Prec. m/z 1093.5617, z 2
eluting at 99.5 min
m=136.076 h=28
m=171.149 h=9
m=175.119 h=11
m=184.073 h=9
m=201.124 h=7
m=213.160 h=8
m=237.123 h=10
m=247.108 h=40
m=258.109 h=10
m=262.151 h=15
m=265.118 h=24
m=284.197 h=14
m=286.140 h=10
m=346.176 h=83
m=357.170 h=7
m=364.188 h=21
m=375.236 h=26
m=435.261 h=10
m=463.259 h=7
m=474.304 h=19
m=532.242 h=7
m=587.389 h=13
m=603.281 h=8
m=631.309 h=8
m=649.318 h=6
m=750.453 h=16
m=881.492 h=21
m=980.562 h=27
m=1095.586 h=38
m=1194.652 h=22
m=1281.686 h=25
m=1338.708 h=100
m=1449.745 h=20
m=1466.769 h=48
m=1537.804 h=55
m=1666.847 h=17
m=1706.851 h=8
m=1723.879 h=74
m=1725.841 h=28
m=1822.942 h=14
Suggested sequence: YTVVGEAQGSVDVMYLVLSR, probability 0.99
PTMs: none | Chemical formula: C97H156N24O31S | Monoisotopic mass: 2185.1089 Da | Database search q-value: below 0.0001
Fragment matches:
136.076: immonium Y
175.119: y1
201.124: internal TV
213.160: internal LV
237.123: a2
247.108: b2-H2O
258.109: internal GEA
262.151: y2
265.118: b2
286.140: internal VGE
346.176: b3-H2O
364.188: b3
375.236: y3
435.261: a4
463.259: b4
474.304: y4
587.389: y5
631.309: b6-H2O
649.318: b6
750.453: y6
881.492: y7
980.562: y8
1095.586: y9
1194.652: y10
1281.686: y11
1338.708: y12
1449.745: y13-NH3
1466.769: y13
1537.804: y14
1666.847: y15
1706.851: y16-NH3
1723.879: y16
1822.942: y17

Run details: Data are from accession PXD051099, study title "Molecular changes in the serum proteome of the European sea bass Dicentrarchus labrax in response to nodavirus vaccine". Sample species: Dicentrarchus labrax. Digestion of the proteins employed trypsin. Source instrument: Orbitrap Exploris 480.